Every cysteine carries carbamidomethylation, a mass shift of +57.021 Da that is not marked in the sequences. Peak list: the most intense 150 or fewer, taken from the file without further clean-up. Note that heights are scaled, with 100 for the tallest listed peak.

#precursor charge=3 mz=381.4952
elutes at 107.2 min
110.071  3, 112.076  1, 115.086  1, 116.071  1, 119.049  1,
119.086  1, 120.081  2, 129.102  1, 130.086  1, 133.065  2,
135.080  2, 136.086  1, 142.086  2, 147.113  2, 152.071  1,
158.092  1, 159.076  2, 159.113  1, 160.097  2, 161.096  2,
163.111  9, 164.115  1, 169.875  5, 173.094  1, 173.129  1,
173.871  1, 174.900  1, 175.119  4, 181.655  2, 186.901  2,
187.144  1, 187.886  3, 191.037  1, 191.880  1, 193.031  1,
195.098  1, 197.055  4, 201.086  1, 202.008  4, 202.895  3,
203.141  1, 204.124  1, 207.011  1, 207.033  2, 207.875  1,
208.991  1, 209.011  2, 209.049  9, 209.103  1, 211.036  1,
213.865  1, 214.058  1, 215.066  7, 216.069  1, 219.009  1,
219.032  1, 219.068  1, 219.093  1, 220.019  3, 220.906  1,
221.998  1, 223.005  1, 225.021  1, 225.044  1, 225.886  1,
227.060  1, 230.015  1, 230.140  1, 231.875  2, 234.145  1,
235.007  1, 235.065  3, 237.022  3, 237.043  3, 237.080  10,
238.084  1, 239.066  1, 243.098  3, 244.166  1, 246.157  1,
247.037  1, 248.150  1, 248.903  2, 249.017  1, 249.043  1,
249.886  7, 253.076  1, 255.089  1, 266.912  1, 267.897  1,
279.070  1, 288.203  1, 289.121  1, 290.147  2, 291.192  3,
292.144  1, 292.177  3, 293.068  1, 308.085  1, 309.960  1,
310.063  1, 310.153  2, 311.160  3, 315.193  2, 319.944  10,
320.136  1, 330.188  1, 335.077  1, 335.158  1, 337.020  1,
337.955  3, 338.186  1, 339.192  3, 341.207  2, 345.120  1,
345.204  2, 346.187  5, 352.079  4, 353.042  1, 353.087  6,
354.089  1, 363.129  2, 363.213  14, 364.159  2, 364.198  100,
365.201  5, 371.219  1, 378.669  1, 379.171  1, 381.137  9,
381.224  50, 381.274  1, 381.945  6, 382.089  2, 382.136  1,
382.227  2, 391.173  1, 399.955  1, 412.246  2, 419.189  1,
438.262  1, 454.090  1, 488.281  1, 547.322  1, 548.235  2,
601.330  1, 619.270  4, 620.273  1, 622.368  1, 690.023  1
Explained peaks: imm. H = 110.071 | y1-NH3 = 158.092 | a2 = 159.076 | y1 = 175.119 | b6-H2O++ = 289.121 | y2 = 290.147 | y6++ = 378.669 | y6++ iso1 = 379.171 | y3 = 419.189 | y4 = 548.235 | y5 = 619.270 | y5 iso1 = 620.273
ID: DAEAHAEEDR
Confidence in the match: 0.90
Alternative assignments: none
Mods: none; Precursor mass error: +0.2 ppm; Taxon: Mycobacterium tuberculosis; Measured neutral mass: 1141.464 Da; Order not fixed by the main ion series: D1-A4

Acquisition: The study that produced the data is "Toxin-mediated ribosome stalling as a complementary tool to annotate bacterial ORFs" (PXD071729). The specimen is from Mycobacterium tuberculosis H37Rv. Proteins were cut into peptides with trypsin. MS instrument: Orbitrap Eclipse.